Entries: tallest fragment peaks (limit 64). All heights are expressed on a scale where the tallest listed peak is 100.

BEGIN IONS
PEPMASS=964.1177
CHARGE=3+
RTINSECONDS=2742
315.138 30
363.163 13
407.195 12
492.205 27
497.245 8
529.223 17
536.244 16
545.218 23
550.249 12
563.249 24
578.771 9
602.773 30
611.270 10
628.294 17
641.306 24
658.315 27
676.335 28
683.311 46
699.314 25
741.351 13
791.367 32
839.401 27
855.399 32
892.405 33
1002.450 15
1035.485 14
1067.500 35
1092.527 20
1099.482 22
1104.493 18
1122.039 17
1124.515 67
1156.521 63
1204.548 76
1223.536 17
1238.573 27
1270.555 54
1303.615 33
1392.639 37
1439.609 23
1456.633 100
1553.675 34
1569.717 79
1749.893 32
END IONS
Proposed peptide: TFNEALDTTQTVIWNGPM(ox)GVFEM(ox)EK
Chance of being right: 0.70
Alternative assignments: TFNEALDTTQTVIWNGP(ox)M(ox)GVFEMEK (prob. 0.25)
The site of the modification is ambiguous.
Organism: Arabidopsis thaliana | Measured neutral mass: 2889.331 Da
Identified fragments (top candidate): b3 = 363.16, b4 = 492.21, y9++ = 550.25, b5 = 563.25, b6-H2O = 658.32, b6 = 676.34, y5 = 699.31, b7 = 791.37, y7 = 855.40, b8 = 892.41, y8 = 1002.45, y9-CH4SO = 1035.49, y9 = 1099.48, b10-NH3 = 1104.49, y10 = 1156.52, b11-H2O = 1204.55, y11 = 1270.56, b12-H2O = 1303.62, y12-CH4SO = 1392.64, y12-NH3 = 1439.61, y12 = 1456.63, y13 = 1569.72

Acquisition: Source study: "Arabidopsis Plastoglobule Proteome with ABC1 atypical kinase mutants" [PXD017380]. The sample analysed here came from Arabidopsis thaliana. Recorded for this sample: strain: Col-0; time: 2.5 weeks growth; medium: soil, 16 hour photoperiod. Proteolytic enzyme: trypsin. Mass spectrometer: Q Exactive.